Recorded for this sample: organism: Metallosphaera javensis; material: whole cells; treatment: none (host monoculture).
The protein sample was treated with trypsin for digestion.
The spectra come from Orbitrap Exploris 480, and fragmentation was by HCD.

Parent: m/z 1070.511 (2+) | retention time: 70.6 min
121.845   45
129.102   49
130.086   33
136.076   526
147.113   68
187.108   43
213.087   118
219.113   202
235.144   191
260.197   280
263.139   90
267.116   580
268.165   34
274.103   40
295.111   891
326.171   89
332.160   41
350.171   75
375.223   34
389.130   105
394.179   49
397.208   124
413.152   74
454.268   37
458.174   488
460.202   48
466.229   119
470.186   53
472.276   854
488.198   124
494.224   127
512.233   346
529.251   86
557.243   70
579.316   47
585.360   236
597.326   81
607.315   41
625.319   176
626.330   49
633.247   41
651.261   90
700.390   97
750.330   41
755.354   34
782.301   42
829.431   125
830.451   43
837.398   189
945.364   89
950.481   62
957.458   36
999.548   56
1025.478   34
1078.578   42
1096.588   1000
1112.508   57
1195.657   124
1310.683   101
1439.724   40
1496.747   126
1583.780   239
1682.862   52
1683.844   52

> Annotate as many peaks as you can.
147.113 y1, 260.197 y2, 375.223 y3, 472.276 y4, 585.360 y5, 700.390 y6, 829.431 y7, 1096.588 y10, 1195.657 y11, 1310.683 y12, 1439.724 y13, 1496.747 y14, 1583.780 y15, 1682.862 y16, 295.111 b2, 458.174 b3, 557.243 b4, 945.364 b8, 129.102 y1-H2O, 130.086 y1-NH3, 454.268 y4-H2O, 1078.578 y10-H2O, 267.116 a2, 529.251 a4, 187.108 internal-VS, 213.087 internal-PD, 235.144 internal-YV-CO, 263.139 internal-YV, 268.165 internal-PGI, 274.103 internal-SGE, 326.171 internal-DIP, 332.160 internal-YVS-H2O, 350.171 internal-YVS, 389.130 internal-SGED, 394.179 internal-MYV, 397.208 internal-PGIE, 512.233 internal-PGIED, 625.319 internal-PGIEDI, 136.076 immonium Y

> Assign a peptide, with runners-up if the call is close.
1) YMYVSGEDVPGIEDIPDIK	99%

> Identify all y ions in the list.
y1, y2, y3, y4, y5, y6, y7, y10, y11, y12, y13, y14, y15 and y16.

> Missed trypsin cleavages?
There are none.

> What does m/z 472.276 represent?
For m/z 472.276, the assignment is y4: the last 4 residues (PDIK), charge 1+.

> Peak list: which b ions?
b2, b3, b4 and b8.